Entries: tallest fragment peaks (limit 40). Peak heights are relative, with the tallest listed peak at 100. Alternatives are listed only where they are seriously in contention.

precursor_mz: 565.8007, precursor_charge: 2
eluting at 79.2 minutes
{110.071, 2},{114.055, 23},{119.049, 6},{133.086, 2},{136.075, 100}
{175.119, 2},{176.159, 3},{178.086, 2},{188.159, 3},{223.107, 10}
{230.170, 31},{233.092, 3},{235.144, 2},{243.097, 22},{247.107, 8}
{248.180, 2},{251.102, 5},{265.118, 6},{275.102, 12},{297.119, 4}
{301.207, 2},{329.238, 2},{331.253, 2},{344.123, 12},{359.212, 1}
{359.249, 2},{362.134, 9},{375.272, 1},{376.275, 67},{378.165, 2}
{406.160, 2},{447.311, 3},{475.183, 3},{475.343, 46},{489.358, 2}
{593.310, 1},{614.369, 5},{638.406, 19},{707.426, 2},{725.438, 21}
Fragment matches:
376.275  y_1 +K(tmt)
475.343  y_2 +V
638.406  y_3 +Y
725.438  y_4 +S
114.055  b_1 +(ac)-A
243.097  b_2 +E
406.160  b_3 +Y
359.249  y_1-17
707.426  y_4-18
475.183  b_4-18
378.165  a_3
223.107  YS-28 internal
233.092  YS-18 internal
251.102  YS internal
136.075  imm. Y
230.170  whole tag
Likeliest peptide: (ac)-AEYSYVK(tmt)
How sure: 0.99
Share of listed intensity explained: 79%; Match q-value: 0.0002; Protein: Protein FRG1 (FRG1, Q14331); Precursor neutral mass: 1129.587 Da

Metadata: Organism of origin: Homo sapiens. Four biliary tract cancer cell lines were treated with the LAT1-specific inhibitor JPH203 to examine changes in protein expression and phosphorylation signalling. Treated and control samples of each cell line were labelled with tandem mass tags and analysed as whole proteome and as IMAC-enriched phosphoproteome, each labelled set split into several fractions. The sample: strain: KKU-213; material: biliary tract cancer cells; extract: whole proteome. Digestion was done with trypsin. Instrument of acquisition: Q Exactive.